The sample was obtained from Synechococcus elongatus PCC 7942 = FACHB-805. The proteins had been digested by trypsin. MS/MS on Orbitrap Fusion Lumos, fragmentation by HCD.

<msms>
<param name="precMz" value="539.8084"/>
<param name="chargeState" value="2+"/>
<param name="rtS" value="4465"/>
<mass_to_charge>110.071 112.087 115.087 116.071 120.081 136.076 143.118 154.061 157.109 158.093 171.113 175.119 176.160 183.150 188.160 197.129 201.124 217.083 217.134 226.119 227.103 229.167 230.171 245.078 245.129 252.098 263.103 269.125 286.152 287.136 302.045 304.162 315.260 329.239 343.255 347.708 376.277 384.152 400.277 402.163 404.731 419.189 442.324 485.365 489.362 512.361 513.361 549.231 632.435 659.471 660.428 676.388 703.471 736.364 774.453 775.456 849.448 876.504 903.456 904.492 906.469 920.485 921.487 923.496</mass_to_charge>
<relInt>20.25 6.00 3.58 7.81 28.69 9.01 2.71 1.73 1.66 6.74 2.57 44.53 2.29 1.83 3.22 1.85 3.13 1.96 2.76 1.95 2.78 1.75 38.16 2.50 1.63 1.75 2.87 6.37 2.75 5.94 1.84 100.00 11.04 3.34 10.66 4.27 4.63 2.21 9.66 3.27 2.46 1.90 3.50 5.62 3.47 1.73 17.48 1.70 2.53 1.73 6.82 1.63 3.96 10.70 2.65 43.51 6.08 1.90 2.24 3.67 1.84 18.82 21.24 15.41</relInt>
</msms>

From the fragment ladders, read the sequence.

The neutral mass is 1077.602 Da for the 2+ precursor at m/z 539.8084.

y series, read from the C-terminus, beginning at water plus a proton (19.018):
y1 175.119: +156.101 = R
y2 304.162: +129.043 = E
y3 419.189: +115.027 = D
y 736.364: +317.175 = a gap of unknown composition
The last y ion falls 342.25 short of MH+, which corresponds to L/I with the terminal +229.16

b series, N-terminal residue first, counted from a proton (1.007):
b1 343.255: +342.248 = L/I with the terminal +229.16
b2 400.277: +57.022 = G
b3 513.361: +113.084 = L/I
b4 660.428: +147.067 = F
b5 775.456: +115.028 = D
b6 904.492: +129.036 = E
Step from the last b ion to MH+ less water: 156.11 = R

The match is the peptide [TMT6plex]-IGLFDER. Its calculated mass is 1077.602 Da. The ladders do not distinguish L from I.

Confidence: confident, 99%
Explained peaks:
y1	175.12
y2	304.16
y3	419.19
y6	736.36
b1	343.26
b2	400.28
b3	513.36
b4	660.43
b5	775.46
b6	904.49
y1-H2O	157.11
y1-NH3	158.09
y2-H2O	286.15
y2-NH3	287.14
y3-NH3	402.16
y4-NH3	549.23
a1	315.26
a3	485.37
a4	632.44
a6	876.50
int GL-CO	143.12
int GL	171.11
int DE-CO	217.08
int DE	245.08
int FD	263.10
imm. R-NH3	112.09
imm. F	120.08
whole tag	230.17